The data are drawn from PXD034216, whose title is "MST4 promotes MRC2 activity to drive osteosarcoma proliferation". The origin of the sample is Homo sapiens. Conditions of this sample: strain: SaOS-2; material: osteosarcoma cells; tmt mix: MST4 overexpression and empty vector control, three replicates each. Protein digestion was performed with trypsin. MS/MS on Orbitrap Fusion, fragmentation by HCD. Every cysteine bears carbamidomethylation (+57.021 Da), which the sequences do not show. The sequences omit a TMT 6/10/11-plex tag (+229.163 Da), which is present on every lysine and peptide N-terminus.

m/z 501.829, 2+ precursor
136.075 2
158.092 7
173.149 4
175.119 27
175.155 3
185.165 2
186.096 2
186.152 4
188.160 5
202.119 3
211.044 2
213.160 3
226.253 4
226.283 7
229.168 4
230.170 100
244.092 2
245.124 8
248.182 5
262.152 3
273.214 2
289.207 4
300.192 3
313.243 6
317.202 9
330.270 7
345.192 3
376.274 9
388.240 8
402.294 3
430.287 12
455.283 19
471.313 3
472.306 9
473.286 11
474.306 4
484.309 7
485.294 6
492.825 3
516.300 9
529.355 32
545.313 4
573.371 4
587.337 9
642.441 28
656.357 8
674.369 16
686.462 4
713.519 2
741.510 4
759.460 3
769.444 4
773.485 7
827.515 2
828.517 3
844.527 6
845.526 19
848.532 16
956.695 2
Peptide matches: {"SLVLVSR": "confident"}
Modified residues: only the fixed ones | Calculated monoisotopic mass: 1001.6436 Da | Bond coverage: 6 of 6 | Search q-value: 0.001 | Order not shown by the fragments: none
Fragment ions: 158.09: y1-NH3; 175.12: y1; 230.17: intact tag; 245.12: y2-NH3; 262.15: y2; 289.21: a1; 300.19: internal LVS; 317.20: b1; 402.29: a2; 430.29: b2; 474.31: y4; 492.83: precursor-H2O²⁺; 529.36: b3; 573.37: y5; 642.44: b4; 686.46: y6; 713.52: a5; 741.51: b5